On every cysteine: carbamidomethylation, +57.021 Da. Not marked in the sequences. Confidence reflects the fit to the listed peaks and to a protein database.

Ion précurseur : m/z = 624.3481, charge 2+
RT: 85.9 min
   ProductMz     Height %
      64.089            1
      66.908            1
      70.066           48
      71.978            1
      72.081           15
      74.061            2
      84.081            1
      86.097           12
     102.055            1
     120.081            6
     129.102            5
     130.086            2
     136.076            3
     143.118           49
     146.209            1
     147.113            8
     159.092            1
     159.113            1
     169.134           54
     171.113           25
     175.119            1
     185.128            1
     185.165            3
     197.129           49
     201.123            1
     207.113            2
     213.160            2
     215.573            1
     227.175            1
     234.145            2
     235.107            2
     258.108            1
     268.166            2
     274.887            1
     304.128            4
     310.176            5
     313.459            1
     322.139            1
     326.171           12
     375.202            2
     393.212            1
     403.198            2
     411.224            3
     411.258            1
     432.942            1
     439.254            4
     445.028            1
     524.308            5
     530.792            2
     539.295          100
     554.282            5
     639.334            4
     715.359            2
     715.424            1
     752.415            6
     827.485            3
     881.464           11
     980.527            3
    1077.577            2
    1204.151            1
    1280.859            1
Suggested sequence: AVPVELDLTYK
Confidence in the match: 99%
Competing matches: none
PTMs: none
Elemental formula: C58H94N12O18
Calculated monoisotopic mass: 1246.6809 Da
Mass error: +0.6 ppm
Protein: Glucose-6-phosphate 1-dehydrogenase (CNAG_03245, J9VSV4)
Protein positions: 401-411
Precursor neutral mass: 1246.682 Da
Order not fixed by the main ion series: A1-V2
Marked peaks: 147.113 (y1), 310.176 (y2), 411.224 (y3), 524.308 (y4), 639.334 (y5), 752.415 (y6), 881.464 (y7), 980.527 (y8), 1077.577 (y9), 539.295 (y9^2), 171.113 (b2), 268.166 (b3), 129.102 (y1-H2O), 130.086 (y1-NH3), 393.212 (y3-H2O), 143.118 (a2), 169.134 (int. VP-CO), 197.129 (int. VP), 326.171 (int. PVE), 439.254 (int. PVEL), 554.282 (int. PVELD), 70.066 (P immonium), 72.081 (V immonium), 74.061 (T immonium), 84.081 (K-NH3 immonium), 86.097 (L/I immonium), 102.055 (E immonium), 136.076 (Y immonium)

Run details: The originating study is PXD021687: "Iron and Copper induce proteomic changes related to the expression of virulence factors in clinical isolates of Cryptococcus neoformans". Organism: Cryptococcus neoformans VNI. Sample details: strain: clinical isolate 2807 (VNI); material: cytoplasmic protein extract of yeast cells; medium: minimal medium. For digestion, trypsin was used. The mass spectrometer was Q Exactive HF.